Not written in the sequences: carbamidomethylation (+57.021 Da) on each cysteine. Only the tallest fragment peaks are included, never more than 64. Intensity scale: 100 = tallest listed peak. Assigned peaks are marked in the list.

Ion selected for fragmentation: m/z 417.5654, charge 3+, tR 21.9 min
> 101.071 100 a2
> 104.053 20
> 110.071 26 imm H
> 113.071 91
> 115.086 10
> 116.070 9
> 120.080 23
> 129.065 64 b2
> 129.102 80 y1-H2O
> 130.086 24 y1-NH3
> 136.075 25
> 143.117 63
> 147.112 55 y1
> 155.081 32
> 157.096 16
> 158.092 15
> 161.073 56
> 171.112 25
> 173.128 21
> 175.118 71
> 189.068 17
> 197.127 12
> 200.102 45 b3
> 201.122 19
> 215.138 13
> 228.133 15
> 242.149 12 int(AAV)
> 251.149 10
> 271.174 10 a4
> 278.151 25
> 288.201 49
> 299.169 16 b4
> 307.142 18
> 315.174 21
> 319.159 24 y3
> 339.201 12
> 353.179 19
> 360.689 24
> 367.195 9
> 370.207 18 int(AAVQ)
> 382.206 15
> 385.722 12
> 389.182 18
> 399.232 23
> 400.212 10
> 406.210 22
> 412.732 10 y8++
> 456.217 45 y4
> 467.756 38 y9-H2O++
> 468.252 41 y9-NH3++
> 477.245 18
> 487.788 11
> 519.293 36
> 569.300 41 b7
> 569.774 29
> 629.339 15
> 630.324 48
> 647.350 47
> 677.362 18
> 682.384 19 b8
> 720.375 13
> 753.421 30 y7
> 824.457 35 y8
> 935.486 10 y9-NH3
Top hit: GAAVQAAILHGDK - 99%
Modified residues: none
Precursor mass error: -2.8 ppm
Source protein: Heat shock cognate 71 kDa protein (LOC116288647, A0A6P8HFH9)
Residues: 372-384
Observed mass: 1249.674 Da
Specificity: one end was not made by the enzyme
Order not shown by the fragments: G1-A2, G11-D12

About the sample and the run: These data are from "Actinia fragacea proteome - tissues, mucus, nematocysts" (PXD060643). The sample analysed here came from Actinia fragacea. Sample details: extract: SDT buffer protein extract, trypsin digest. The digesting enzyme was trypsin. Spectra were acquired by HCD fragmentation; the instrument was Q Exactive HF.